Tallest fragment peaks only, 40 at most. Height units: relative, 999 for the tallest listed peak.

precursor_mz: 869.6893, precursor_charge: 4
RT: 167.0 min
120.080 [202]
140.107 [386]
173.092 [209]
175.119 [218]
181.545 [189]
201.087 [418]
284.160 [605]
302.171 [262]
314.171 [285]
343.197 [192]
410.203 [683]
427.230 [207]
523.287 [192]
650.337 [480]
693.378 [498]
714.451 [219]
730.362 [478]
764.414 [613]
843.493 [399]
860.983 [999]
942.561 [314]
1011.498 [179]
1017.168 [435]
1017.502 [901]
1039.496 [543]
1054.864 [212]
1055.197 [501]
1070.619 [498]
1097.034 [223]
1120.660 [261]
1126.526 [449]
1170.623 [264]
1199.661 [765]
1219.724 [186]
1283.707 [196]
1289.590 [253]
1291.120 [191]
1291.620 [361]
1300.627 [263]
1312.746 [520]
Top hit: none found
Precursor neutral mass: 3474.728 Da

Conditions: The study's record names Escherichia coli and Homo sapiens. The sample: strain: A549; material: cells; treatment: no fixation; dose: 1 mM labeling reagent; time: 30 min labeling; medium: Ham's F-12K with 10% FBS. Protease: trypsin. Fragmentation: HCD; instrument: Orbitrap Eclipse.